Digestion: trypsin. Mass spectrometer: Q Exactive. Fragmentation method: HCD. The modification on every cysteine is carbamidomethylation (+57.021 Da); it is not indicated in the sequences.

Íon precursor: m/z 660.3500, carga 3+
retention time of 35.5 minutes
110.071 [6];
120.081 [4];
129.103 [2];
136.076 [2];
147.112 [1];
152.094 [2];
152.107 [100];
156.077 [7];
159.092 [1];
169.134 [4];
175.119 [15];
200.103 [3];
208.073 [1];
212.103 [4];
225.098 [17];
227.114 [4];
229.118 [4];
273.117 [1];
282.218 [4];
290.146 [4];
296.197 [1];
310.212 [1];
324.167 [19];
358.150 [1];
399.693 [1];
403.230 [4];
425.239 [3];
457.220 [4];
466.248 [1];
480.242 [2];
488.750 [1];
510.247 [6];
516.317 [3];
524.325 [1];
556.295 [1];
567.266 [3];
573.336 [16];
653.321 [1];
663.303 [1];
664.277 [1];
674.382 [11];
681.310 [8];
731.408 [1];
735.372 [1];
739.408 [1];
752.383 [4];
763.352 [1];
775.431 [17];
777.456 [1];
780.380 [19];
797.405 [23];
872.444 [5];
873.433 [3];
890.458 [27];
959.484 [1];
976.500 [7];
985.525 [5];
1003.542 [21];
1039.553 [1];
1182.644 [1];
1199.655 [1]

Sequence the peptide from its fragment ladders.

The neutral mass calculated from the precursor m/z 660.3500 and charge 3+ is 1978.028 Da.

Series: y; read from: C-terminus; start: water plus a proton (19.018):
y1 175.119: +156.101 = R
y2 290.146: +115.027 = D
y3 403.230: +113.084 = L/I
y4 516.317: +113.087 = L/I
y5 573.336: +57.019 = G
y6 674.382: +101.046 = T
y7 775.431: +101.049 = T
y8 890.458: +115.027 = D
y9 1003.542: +113.084 = L/I
y? 1199.655: +196.113 = a gap that fits P + V (order open)
From the final y ion to the whole peptide (MH+): 779.38 = an open gap

The b ions, taken from the N-terminus, build up from a proton (1.007):
b2 225.098: +224.091 = a gap that fits H + S (order open)
b3 324.167: +99.069 = V
b4 510.247: +186.080 = W
b5 567.266: +57.019 = G
b6 681.310: +114.044 = N
b7 780.380: +99.070 = V
b? 976.500: +196.120 = a gap that fits P + V (order open)

The steps fix [224.091 Da]VWGNV[196.120 Da]LDTTGLLDR, where a mass stands for residues that they leave open. Any L could be I.

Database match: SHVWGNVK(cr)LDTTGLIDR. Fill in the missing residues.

- SH: calculated 224.091, observed 224.091
- K(cr): calculated 196.121, observed 196.120
Total: 1978.027 Da calculated, 1978.028 Da from the precursor.

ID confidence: 0.99
Peak labels: y8+ (890.46) | y9+ (1003.54) | b7+ (780.38) | b3+ (324.17) | y7+ (775.43) | b2+ (225.10) | y5+ (573.34) | y1+ (175.12) | y6+ (674.38) | b6+ (681.31) | b8+ (976.50) | immonium H (110.07) | b4+ (510.25) | y9-H2O+ (985.53) | y8-H2O+ (872.44) | int(K(cr)L-CO) (282.22) | y2+ (290.15) | int(VWGN) (457.22) | a7+ (752.38) | y3+ (403.23) | int(LD) (229.12) | b5+ (567.27) | int(K(cr)LD) (425.24) | y4+ (516.32) | y8-NH3+ (873.43) | b8-NH3++ (480.24) | y2-NH3+ (273.12) | b7-NH3+ (763.35) | y10+ (1199.66) | immonium W (159.09) | int(WGN) (358.15) | int(VK(cr)) (296.20) | b8++ (488.75) | int(K(cr)L) (310.21) | b6-NH3+ (664.28) | y10-NH3+ (1182.64) | b6-H2O+ (663.30)